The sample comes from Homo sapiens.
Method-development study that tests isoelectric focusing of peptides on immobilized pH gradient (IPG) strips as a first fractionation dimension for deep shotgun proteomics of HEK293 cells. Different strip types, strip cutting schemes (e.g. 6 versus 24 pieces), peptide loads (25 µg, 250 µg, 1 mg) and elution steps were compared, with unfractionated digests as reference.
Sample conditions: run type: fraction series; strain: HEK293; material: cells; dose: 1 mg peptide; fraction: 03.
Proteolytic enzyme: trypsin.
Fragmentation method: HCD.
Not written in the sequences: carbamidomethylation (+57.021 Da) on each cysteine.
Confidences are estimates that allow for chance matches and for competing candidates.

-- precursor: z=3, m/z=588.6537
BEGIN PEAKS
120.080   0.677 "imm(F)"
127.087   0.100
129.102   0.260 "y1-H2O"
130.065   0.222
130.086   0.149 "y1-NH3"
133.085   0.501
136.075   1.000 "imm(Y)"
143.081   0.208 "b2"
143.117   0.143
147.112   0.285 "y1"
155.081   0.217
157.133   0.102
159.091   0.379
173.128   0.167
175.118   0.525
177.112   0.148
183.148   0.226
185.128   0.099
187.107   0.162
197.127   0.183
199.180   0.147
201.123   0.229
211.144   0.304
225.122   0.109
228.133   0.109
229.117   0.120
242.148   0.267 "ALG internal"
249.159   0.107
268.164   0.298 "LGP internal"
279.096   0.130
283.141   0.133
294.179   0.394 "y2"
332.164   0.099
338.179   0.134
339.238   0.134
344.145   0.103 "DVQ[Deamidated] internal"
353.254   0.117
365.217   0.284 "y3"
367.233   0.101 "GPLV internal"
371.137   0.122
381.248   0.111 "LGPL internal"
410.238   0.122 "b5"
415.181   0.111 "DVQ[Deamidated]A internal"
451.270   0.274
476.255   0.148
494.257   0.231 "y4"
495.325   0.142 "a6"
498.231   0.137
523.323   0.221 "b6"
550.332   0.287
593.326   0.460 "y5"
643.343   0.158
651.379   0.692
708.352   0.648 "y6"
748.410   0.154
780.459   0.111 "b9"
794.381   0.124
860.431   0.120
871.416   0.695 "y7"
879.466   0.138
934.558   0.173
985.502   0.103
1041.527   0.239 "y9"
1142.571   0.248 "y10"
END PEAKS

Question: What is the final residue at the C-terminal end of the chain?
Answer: K (lysine).

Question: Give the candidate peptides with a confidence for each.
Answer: AALGPLVTGLYDVQ[Deamidated]AFK
Match probability: 99%

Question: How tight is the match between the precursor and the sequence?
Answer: The m/z should be 588.6575 in theory, so the error is -6.4 ppm.

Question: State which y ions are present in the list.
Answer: y1, y2, y3, y4, y5, y6, y7, y9 and y10.

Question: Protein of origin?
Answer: Uridine 5'-monophosphate synthase (UMPS, P11172), residues 6 to 22.